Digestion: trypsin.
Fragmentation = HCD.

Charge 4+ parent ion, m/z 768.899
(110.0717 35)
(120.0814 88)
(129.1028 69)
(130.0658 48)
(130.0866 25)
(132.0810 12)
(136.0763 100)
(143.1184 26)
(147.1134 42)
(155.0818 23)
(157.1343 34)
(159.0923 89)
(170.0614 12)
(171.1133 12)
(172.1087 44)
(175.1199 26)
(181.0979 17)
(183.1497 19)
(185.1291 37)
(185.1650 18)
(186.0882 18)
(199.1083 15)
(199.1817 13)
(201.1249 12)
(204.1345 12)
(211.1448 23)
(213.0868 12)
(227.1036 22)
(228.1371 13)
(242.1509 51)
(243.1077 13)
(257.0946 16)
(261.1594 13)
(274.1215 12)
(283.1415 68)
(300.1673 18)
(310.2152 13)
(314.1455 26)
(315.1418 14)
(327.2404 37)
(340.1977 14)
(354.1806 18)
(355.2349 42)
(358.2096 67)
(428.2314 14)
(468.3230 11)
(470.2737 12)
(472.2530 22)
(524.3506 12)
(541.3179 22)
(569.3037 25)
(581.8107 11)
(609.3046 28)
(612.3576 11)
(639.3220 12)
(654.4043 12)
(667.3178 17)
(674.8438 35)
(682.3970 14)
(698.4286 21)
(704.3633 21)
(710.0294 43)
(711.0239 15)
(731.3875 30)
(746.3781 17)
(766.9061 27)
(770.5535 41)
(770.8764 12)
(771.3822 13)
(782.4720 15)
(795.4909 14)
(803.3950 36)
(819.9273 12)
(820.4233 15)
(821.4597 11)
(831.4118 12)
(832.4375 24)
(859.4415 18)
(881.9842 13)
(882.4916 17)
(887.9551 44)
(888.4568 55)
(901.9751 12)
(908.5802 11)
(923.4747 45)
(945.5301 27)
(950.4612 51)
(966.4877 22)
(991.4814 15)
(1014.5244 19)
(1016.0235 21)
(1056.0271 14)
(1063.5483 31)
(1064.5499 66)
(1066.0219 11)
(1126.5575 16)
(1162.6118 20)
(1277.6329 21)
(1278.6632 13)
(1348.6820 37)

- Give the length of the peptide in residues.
  Residues: 31.

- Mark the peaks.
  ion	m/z
y1	147.1134
y2	204.1345
y3	261.1594
y4	358.2096
y5	472.2530
y6	609.3046
y7	746.3781
y8	803.3950
y9	950.4612
y10	1063.5483
y11	1162.6118
y11^2	581.8107
y12	1277.6329
y12^2	639.3220
y13	1348.6820
y13^2	674.8438
y14^2	731.3875
y15^2	766.9061
y17^2	859.4415
y18^2	887.9551
y19^2	923.4747
y21^2	1016.0235
y22^2	1064.5499
y22^3	710.0294
b2	185.1291
b3	242.1509
b4	355.2349
b5	468.3230
b6	654.4043
b9	945.5301
y1-H2O	129.1028
y1-NH3	130.0866
y4-H2O	340.1977
y22-NH3^2	1056.0271
a2	157.1343
a4	327.2404
internal GI-CO	143.1184
internal PG	155.0818
internal GI	171.1133
internal GQ	186.0882
internal GGQ	243.1077
internal PGQ	283.1415
internal GQAG	314.1455
internal PGQA	354.1806
internal LWAG	428.2314
imm H	110.0717
imm F	120.0814
imm Y	136.0763
imm W	159.0923
y18^2 13C	888.4568

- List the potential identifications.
  IAGILWAGYPGQAGGQAIADVIFGHHNPGGK, probability 99%